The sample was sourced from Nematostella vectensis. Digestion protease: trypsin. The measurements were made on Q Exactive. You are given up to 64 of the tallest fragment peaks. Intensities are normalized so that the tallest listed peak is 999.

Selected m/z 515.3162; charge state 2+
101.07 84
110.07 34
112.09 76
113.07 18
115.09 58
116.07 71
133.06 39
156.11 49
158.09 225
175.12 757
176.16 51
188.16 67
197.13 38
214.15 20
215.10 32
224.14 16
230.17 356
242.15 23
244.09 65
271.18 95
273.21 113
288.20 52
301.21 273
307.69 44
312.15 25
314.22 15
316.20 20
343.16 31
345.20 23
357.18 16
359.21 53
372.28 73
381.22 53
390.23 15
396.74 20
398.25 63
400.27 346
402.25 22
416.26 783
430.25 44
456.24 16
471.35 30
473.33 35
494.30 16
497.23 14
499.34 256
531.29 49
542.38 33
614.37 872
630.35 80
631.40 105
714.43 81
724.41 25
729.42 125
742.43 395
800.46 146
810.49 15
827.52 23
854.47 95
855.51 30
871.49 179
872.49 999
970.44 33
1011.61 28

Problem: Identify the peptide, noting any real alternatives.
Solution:
  [TMT6plex]-AVVDQLR (confident, 99%)

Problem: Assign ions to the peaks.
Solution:
175.12  y1+
288.20  y2+
416.26  y3+
531.29  y4+
630.35  y5+
729.42  y6+
301.21  b1+
400.27  b2+
499.34  b3+
614.37  b4+
742.43  b5+
855.51  b6+
158.09  y1-NH3+
271.18  y2-NH3+
398.25  y3-H2O+
724.41  b5-H2O+
273.21  a1+
372.28  a2+
471.35  a3+
714.43  a5+
827.52  a6+
214.15  int. QL-CO
215.10  int. VD
242.15  int. QL
244.09  int. DQ
343.16  int. VDQ
357.18  int. DQL
456.24  int. VDQL
101.07  immonium Q
112.09  immonium R-NH3
230.17  whole tag

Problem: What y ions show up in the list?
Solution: y1, y2, y3, y4, y5 and y6.

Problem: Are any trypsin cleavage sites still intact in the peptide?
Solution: None present.

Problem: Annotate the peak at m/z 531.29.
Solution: m/z 531.29 is identified as y4+, representing the last 4 residues (DQLR), charge 1+.

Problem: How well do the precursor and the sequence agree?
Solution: The calculated m/z equals 515.3163; accordingly, the error equals -0.3 ppm.